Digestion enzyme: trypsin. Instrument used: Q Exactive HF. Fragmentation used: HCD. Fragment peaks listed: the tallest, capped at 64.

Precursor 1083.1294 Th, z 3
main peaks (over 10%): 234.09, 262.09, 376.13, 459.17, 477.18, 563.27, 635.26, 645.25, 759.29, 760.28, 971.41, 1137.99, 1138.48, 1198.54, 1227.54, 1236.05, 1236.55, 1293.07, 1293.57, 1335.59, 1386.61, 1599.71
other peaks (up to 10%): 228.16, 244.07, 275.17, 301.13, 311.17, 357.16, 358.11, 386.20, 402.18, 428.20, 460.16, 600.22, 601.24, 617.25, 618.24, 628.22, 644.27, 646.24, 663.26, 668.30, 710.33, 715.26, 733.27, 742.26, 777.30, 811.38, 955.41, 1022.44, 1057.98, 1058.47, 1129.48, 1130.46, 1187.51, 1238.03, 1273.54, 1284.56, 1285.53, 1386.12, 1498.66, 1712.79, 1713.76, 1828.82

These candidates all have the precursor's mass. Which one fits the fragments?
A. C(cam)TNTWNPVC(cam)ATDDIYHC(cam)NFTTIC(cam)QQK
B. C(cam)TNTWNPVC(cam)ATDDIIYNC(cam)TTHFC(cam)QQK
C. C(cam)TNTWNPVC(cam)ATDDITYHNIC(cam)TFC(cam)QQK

C, peptide C(cam)TNTWNPVC(cam)ATDDITYHNIC(cam)TFC(cam)QQK. The counts of b and y ions that match are 16 for A, 17 for B and 23 for C.

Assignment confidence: secure, 99%
Ions assigned:
- y2, 275.17
- y4, 563.27
- y5, 710.33
- y6, 811.38
- y7, 971.41
- y9, 1198.54
- y10, 1335.59
- y10++, 668.30
- y11, 1498.66
- y12, 1599.71
- y13, 1712.79
- y16++, 1022.44
- y17++, 1057.98
- y18++, 1137.99
- y19++, 1187.51
- y20++, 1236.05
- y21++, 1293.07
- y22++, 1386.12
- b2, 262.09
- b3, 376.13
- b4, 477.18
- b5, 663.26
- b6, 777.30
- y3-NH3, 386.20
- y18-NH3++, 1129.48
- y20-NH3++, 1227.54
- y21-NH3++, 1284.56
- b2-H2O, 244.07
- b3-H2O, 358.11
- b4-H2O, 459.17
- b5-H2O, 645.25
- b6-H2O, 759.29
- b8-H2O, 955.41
- a2, 234.09
- a5, 635.26
- internal-WN, 301.13
- internal-NPV, 311.17
- internal-PVC(cam), 357.16
- internal-NTW, 402.18
- internal-PVC(cam)A, 428.20
- internal-PVC(cam)ATD, 644.27
- y20++ iso1, 1236.55
- y21++ iso1, 1293.57
- y22++ iso1, 1386.61